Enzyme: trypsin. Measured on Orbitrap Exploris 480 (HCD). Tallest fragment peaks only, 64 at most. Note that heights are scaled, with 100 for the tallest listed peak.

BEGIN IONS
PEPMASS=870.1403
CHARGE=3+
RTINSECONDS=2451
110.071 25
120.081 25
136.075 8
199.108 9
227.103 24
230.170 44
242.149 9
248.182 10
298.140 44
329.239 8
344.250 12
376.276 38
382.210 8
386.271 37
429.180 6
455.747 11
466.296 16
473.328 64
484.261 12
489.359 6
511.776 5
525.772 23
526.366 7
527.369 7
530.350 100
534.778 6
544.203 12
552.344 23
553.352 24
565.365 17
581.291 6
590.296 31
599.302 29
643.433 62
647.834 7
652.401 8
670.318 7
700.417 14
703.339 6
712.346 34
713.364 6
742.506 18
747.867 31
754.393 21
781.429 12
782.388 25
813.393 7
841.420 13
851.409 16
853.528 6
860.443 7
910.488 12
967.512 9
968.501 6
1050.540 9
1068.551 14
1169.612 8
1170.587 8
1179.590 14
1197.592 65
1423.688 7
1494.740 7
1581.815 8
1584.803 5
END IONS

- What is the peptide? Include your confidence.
  [TMT6plex]-VHVSEEGTEPEAMLQVLGPK[TMT6plex] (very strong)

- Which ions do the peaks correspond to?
  immonium H 110.07; int(EP-CO) 199.11; int(EP) 227.10; whole tag 230.17; int(LQ) 242.15; int(PEA) 298.14; b1 329.24; y1 376.28; int(PEAM) 429.18; b6²⁺ 455.75; b2 466.30; y2 473.33; b7²⁺ 484.26; b8-H2O²⁺ 525.77; y3 530.35; b8²⁺ 534.78; b3 565.37; b9-H2O²⁺ 590.30; b9²⁺ 599.30; y4 643.43; b10²⁺ 647.83; b4 652.40; b11-H2O²⁺ 703.34; b11²⁺ 712.35; y5 742.51; b12²⁺ 747.87; b5 781.43; b13²⁺ 813.39; y6-NH3 853.53; b6 910.49; b7 967.51; b8-H2O 1050.54; b8 1068.55; b9-H2O 1179.59; b9 1197.59; b11 1423.69; b12 1494.74

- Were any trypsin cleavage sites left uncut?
  No missed cleavages.

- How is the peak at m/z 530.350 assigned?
  m/z 530.350 represents y3, namely the last 3 residues (GPK), charge 1+.

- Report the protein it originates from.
  Gelsolin (GSN, P06396), residues 258 to 277.